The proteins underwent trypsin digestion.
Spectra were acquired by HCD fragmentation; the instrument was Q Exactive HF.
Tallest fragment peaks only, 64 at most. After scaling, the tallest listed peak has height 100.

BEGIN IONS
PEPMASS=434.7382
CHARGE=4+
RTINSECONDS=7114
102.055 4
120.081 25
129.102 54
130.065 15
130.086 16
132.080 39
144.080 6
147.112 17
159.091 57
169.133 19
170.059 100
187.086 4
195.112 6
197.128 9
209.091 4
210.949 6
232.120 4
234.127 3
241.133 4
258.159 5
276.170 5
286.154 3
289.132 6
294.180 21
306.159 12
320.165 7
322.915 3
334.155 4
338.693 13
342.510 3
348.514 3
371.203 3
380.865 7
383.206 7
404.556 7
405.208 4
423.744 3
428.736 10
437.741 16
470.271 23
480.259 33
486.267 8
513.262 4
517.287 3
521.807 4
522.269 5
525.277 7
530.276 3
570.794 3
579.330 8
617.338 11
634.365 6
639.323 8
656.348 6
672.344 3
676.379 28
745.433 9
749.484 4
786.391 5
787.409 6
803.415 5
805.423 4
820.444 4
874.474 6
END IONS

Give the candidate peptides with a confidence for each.
WVRVDFKEPVWFK 99%

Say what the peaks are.
  102.06 E immonium
  120.08 F immonium
  129.10 y1-H2O
  130.09 y1-NH3
  147.11 y1
  159.09 W immonium
  232.12 y3-NH3²⁺
  258.16 a2
  276.17 y2-H2O
  286.15 b2
  294.18 y2
  320.17 b5-NH3²⁺
  338.69 y5²⁺
  371.20 RVD internal
  383.21 PVW internal
  470.27 VRVD internal
  480.26 y3
  517.29 y12³⁺
  522.27 b8-NH3²⁺
  530.28 PVWF internal
  570.79 b9-NH3²⁺
  579.33 y4
  639.32 b5-NH3
  656.35 b5
  676.38 y5
  786.39 b6-NH3
  787.41 y6-H2O
  803.42 b6
  805.42 y6

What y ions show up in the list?
y1, y2, y3, y4, y5, y6 and y12.

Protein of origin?
Chlorophyll a-b binding protein 3, chloroplastic (LHCB3, Q9S7M0, Arabidopsis thaliana), residues 119 to 131.

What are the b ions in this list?
b2, b5 and b6.

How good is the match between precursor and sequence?
Since the calculated m/z is 434.7384, the error works out to -0.5 ppm.